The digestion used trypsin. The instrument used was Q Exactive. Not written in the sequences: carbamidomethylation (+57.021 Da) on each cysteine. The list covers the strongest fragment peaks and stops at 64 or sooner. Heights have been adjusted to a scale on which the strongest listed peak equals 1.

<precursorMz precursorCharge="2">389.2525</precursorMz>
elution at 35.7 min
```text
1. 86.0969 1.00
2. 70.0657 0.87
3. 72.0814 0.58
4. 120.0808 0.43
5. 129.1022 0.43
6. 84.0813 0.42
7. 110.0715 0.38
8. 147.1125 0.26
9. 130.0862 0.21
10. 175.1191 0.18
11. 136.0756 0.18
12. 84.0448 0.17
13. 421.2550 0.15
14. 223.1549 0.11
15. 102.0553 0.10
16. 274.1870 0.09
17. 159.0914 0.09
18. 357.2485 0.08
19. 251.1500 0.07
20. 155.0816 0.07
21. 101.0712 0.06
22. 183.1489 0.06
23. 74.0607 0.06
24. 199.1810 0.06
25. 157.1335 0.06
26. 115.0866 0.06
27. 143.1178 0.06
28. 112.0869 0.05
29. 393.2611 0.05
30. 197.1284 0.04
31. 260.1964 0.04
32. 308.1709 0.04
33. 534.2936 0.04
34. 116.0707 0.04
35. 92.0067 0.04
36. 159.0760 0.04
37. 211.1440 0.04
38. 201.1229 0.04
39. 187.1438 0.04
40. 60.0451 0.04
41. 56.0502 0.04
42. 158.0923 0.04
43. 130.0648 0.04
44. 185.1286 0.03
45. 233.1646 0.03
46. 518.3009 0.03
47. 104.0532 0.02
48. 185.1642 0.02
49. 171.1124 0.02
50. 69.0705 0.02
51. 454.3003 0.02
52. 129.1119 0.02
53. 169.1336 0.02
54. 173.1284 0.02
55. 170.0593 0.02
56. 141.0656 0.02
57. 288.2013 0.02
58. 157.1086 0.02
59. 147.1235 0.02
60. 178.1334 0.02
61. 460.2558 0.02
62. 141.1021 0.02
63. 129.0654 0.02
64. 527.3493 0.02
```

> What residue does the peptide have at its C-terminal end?
K = lysine.

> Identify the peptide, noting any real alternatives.
HIGIPIK
Assignment confidence: high, 95%
Alternative assignments: none

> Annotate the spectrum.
{"70.0657": "Imm-P", "84.0813": "Imm-K-NH3", "86.0969": "Imm-L/I", "110.0715": "Imm-H", "129.1022": "y1-H2O", "130.0862": "y1-NH3", "143.1178": "int. IG-CO", "147.1125": "y1", "171.1124": "int. IG", "183.1489": "int. IP-CO", "211.1440": "int. IP", "223.1549": "a2", "251.1500": "b2", "260.1964": "y2", "308.1709": "b3", "357.2485": "y3", "393.2611": "a4", "421.2550": "b4", "527.3493": "y5"}

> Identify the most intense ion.
Peak m/z 86.0969 -> Imm-L/I: the immonium ion of leucine or isoleucine.

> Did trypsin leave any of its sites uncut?
There are none.